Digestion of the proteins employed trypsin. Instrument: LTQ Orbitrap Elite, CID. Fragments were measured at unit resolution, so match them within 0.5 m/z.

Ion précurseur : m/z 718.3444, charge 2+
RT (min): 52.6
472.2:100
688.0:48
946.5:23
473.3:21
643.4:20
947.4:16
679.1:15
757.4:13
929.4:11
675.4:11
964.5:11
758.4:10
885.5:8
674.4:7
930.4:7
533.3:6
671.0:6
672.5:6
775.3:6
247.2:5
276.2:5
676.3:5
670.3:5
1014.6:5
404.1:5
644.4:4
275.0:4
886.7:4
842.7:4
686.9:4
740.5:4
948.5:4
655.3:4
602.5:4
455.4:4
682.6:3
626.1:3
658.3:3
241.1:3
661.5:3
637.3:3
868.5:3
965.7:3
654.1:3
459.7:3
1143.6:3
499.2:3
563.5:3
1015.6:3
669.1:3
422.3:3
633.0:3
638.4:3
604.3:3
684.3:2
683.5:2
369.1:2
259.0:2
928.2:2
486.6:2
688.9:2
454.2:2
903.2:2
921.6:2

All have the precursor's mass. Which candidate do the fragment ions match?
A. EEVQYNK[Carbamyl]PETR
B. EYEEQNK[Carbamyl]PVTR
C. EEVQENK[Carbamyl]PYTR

B fits best.

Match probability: 90%
Fragment annotation:
276.2: y2
472.2: y4
643.4: y5
757.4: y6
885.5: y7
1014.6: y8
1143.6: y9
422.3: b3
964.5: b7
454.2: y4-H2O
740.5: y6-NH3
868.5: y7-NH3
275.0: b2-H2O
404.1: b3-H2O
533.3: b4-H2O
775.3: b6-H2O
946.5: b7-H2O
473.3: y4 13C
644.4: y5 13C
947.4: b7-H2O 13C
1015.6: y8 13C